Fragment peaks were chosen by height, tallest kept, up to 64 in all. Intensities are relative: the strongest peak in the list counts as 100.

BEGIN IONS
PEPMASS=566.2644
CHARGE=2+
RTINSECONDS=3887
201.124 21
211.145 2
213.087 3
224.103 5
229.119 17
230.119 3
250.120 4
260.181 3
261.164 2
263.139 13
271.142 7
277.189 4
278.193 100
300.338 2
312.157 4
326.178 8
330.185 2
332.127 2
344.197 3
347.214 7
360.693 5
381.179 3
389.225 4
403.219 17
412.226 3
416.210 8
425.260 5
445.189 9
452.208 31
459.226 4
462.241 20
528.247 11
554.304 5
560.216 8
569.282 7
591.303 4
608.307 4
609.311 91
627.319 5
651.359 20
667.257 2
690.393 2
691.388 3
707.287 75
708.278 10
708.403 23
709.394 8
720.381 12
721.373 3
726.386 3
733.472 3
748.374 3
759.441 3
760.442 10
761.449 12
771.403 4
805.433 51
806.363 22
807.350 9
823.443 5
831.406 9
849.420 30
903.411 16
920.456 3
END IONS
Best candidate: LDPVFDS[+79.9663]PR[+6.0201]
Probability: 99%
Also possible: none in contention
Modified residues: phosphorylation on S7 and a heavy SILAC label on R9 | Chemical formula: C41[13C]6H73N12O18P | Precursor mass error: +3.3 ppm | Matched intensity: 64% | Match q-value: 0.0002 | Organism: Homo sapiens | Measured neutral mass: 1130.514 Da | Order taken from the database: L1-D2, P8-R9
Ion assignments: {"201.124": "a2", "213.087": "int DP", "229.119": "b2", "260.181": "y2-H2O", "261.164": "y2-NH3", "278.193": "y2", "312.157": "int DPV", "344.197": "int PVF", "347.214": "y3-H3PO4", "403.219": "y7-H3PO4(2+)", "445.189": "y3", "452.208": "y7(2+)", "459.226": "int DPVF", "462.241": "y4-H3PO4", "554.304": "b5-H2O", "560.216": "y4", "609.311": "y5-H3PO4", "707.287": "y5", "805.433": "y7-H3PO4", "806.363": "y6", "903.411": "y7", "920.456": "y8-H3PO4"}

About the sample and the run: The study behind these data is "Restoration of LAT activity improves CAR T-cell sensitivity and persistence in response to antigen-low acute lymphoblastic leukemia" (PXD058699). The sample analysed here came from Homo sapiens. The sample: strain: Jurkat (CD22BBz CAR clone) co-incubated with NALM6; material: cells; time: 15 min co-incubation; extract: phosphopeptides (TiO2 and Fe-NTA enrichment); fraction: high pH fraction 11. Peptides were generated by digestion with trypsin. Mass spectrometer Q Exactive HF-X, fragmentation HCD.